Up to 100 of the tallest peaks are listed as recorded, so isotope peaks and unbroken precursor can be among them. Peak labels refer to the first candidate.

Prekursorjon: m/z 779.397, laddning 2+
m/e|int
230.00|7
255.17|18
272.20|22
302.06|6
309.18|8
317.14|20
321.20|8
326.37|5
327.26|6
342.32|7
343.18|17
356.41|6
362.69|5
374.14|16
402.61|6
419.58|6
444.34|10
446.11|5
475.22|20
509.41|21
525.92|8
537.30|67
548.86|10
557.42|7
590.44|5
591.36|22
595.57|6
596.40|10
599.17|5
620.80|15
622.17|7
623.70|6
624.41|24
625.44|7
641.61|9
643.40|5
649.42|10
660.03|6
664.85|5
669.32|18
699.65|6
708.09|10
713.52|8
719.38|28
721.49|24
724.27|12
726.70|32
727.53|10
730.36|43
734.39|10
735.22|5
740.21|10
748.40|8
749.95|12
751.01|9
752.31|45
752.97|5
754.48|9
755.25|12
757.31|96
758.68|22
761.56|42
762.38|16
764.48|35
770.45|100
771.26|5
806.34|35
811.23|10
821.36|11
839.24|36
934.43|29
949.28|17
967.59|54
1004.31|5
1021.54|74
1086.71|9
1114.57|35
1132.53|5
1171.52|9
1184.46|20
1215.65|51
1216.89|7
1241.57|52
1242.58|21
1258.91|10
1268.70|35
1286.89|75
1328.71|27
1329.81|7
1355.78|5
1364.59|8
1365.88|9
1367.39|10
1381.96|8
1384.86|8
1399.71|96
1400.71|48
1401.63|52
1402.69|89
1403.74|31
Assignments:
y2 +PR: 272.20
y3 +A: 343.18
y4 +T: 444.34
y5 +F: 591.36
y6 +Q: 719.38
y7 +S: 806.34
y8 +Q: 934.43
y9 +S: 1021.54
y10 +Y: 1184.46
y11 +G: 1241.57
b1 +[TMT6plex]-S: 317.14
b2 +G: 374.14
b3 +Y: 537.30
b4 +S: 624.41
b5 +Q: 752.31
b7 +SQ: 967.59
b8 +F: 1114.57
b9 +T: 1215.65
y2-NH3: 255.17
b5-H2O: 734.39
b6-H2O: 821.36
a3: 509.41
a4: 596.40
a11: 1355.78
prec-H2O^2+: 770.45
b4 13C: 625.44
y11 13C: 1242.58
Assignment: [TMT6plex]-SGYSQSQFTAPR
Estimated confidence: 99%
Share of listed intensity explained: 40% | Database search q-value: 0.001 | Source protein: Caprin-1 (Caprin1, Q60865) | Taxon: Mus musculus | Precursor neutral mass: 1556.779 Da | Order taken from the database: P11-R12

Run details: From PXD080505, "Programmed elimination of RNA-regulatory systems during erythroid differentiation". The study covers Homo sapiens and Mus musculus. Conditions of this sample: material: sorted blood reticulocytes; method: TMT multiplexed, SPS-MS3 with FAIMS; fraction: BPRP fraction 01. Proteolytic enzyme: trypsin. The spectra were recorded with CID fragmentation. Fragment m/z values are accurate only to about 0.5.